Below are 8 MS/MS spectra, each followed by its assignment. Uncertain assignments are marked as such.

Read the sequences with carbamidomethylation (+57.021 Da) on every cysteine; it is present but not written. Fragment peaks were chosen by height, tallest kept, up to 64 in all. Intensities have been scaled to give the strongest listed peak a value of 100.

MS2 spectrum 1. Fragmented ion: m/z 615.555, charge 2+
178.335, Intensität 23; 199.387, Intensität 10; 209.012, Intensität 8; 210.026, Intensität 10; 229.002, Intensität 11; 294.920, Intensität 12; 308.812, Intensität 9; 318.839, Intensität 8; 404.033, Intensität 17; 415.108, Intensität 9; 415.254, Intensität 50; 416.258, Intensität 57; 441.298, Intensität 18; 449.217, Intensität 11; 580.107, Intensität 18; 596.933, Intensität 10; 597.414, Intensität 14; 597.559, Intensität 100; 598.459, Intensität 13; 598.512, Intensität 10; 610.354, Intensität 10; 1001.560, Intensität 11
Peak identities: nothing assigned
Leading candidate: no peptide assigned

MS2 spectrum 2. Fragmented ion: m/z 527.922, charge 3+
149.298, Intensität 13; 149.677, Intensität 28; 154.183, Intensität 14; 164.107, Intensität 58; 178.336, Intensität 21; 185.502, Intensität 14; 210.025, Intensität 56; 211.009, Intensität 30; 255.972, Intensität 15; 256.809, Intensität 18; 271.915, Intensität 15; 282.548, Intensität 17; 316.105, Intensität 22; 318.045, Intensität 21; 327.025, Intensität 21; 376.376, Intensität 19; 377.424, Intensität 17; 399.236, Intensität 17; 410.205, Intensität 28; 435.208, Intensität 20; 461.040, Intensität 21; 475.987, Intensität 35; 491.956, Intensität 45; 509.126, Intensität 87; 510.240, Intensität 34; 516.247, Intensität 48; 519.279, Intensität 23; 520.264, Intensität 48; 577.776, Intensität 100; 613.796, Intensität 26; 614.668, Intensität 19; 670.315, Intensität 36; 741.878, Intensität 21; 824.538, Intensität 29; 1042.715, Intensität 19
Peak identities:
435.208,y8++
520.264,y10++
577.776,y11++
670.315,y13++
410.205,b4-H2O+
Leading candidate: EINADGIHVGQDDAK - 0.90
Chemical formula: C65H104N20O26; Calculated monoisotopic mass: 1580.7431 Da; Intensity explained: 22%; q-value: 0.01; Order not shown by the fragments: E1-I2, N3-A4, G6-I7, H8-K15

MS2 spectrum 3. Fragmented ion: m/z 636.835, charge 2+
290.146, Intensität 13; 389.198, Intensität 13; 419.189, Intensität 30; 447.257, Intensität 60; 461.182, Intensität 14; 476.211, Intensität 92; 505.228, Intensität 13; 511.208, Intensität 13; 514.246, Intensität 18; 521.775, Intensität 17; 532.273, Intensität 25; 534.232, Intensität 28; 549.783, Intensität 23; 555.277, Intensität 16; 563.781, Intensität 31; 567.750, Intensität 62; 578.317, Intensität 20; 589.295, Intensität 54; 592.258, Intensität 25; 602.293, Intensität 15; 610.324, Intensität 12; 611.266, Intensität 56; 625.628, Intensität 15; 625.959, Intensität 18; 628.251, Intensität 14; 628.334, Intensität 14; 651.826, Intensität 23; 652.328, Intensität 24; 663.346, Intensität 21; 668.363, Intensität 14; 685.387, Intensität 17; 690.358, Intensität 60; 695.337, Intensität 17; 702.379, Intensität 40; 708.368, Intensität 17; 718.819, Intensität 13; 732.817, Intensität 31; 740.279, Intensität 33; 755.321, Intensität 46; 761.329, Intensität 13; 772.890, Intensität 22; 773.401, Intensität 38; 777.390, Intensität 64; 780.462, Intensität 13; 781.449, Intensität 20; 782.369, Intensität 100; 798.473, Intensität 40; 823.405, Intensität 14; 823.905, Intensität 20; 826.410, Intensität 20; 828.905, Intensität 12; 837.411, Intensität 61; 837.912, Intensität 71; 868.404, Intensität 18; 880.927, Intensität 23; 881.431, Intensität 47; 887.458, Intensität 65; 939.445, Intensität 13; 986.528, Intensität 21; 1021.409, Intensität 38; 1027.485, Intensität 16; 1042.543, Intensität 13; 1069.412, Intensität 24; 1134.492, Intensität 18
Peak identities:
663.346,y7+
826.410,y8+
447.257,b4+
610.324,b5+
589.295,y6-NH3+
Leading candidate: GLYLYGPFGTGK - 0.35; alternatively something else - 0.65

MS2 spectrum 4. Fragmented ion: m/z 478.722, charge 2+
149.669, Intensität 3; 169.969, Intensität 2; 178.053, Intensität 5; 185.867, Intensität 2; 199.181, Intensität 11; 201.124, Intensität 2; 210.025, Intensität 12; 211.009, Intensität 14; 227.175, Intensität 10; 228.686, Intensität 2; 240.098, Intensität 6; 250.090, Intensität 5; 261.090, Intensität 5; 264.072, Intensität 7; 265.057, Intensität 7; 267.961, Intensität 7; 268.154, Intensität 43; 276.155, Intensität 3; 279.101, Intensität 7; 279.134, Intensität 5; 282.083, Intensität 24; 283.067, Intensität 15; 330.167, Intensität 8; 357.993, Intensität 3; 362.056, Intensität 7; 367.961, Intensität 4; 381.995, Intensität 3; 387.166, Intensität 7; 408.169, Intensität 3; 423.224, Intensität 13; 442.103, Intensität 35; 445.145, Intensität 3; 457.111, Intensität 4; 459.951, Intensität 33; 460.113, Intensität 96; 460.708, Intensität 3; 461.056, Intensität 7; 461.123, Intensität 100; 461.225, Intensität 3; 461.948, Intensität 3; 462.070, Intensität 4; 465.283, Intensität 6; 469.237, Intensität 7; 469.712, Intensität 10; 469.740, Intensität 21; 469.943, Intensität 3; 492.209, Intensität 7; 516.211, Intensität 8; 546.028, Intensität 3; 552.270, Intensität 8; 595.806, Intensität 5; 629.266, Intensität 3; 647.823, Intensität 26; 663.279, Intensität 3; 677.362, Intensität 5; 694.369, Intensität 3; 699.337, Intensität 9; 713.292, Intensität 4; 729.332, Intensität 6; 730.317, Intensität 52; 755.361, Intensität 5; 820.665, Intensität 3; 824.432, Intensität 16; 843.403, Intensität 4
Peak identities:
276.155,y2+
423.224,y3+
552.270,y4+
699.337,y5+
240.098,b2-H2O+
387.166,b3-H2O+
516.211,b4-H2O+
663.279,b5-H2O+
469.712,precursor-H2O++
Leading candidate: EQFEFEK - 0.75; alternatively something else - 0.25

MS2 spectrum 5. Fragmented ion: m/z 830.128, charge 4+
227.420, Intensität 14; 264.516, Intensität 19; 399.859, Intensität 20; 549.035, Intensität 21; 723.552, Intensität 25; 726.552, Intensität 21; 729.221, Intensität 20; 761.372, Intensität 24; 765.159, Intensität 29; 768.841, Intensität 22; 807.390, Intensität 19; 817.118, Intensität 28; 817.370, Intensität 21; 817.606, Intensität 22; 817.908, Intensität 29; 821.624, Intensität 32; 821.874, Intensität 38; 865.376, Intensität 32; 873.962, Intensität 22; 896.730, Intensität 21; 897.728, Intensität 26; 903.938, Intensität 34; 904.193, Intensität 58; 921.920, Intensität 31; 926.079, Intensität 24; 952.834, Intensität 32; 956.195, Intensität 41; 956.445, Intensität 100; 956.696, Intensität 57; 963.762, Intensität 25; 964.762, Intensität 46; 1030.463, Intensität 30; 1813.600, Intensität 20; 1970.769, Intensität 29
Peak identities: nothing assigned
Leading candidate: unknown

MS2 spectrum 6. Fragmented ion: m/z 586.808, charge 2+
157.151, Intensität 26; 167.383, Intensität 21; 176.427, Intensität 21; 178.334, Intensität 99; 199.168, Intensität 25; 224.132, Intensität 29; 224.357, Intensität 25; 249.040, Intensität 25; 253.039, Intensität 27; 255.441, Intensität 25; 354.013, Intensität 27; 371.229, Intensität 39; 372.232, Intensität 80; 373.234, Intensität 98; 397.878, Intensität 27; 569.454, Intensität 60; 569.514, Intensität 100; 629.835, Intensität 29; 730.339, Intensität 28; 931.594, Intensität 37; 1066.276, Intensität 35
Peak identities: nothing assigned
Leading candidate: unknown

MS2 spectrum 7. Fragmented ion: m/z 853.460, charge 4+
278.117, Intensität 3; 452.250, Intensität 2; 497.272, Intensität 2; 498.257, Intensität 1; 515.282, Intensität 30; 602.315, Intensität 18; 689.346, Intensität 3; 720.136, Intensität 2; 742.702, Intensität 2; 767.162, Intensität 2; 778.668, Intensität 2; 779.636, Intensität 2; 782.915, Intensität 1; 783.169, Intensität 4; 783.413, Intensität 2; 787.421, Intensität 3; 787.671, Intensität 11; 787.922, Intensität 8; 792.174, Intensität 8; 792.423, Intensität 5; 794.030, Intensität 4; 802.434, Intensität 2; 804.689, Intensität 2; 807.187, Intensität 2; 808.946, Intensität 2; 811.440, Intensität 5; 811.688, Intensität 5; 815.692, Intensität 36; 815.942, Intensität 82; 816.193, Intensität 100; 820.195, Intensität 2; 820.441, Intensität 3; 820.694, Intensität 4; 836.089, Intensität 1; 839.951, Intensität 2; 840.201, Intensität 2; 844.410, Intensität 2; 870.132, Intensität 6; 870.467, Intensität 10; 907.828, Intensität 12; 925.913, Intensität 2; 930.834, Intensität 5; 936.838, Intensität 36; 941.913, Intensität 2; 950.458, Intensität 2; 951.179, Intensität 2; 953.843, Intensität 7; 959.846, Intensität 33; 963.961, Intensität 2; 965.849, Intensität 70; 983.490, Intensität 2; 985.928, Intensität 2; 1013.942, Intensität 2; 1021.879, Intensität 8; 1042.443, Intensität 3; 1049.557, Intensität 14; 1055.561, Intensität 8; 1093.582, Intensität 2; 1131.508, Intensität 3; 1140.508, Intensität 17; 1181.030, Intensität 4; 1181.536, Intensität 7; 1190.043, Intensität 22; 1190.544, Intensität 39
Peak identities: nothing assigned
Leading candidate: unknown

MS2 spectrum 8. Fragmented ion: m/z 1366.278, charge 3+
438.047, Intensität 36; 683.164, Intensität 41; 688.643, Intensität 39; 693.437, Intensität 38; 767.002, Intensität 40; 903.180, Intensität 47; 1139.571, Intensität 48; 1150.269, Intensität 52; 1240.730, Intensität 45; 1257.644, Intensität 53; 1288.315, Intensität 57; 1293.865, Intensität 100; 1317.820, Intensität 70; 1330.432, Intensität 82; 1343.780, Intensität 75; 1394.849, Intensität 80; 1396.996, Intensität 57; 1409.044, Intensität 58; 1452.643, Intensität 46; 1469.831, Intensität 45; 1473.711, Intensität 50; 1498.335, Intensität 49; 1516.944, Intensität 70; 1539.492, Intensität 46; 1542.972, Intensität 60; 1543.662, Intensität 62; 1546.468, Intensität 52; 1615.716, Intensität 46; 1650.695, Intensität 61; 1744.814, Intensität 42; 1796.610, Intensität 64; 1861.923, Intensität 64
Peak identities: nothing assigned
Leading candidate: no confident match

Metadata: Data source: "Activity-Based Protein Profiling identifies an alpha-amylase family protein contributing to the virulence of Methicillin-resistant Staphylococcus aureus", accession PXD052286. This one is from Staphylococcus aureus. Live cells labelled with biotinylated probes (2 µM) or DMSO, lysed in RIPA, streptavidin enrichment, on-bead trypsin digestion, C18 cleanup; nanoLC C18 60 min gradient, Orbitrap Exploris 480 DDA Top20; Proteome Discoverer 2.5. Digestion of the proteins employed trypsin. Frag. method: CID.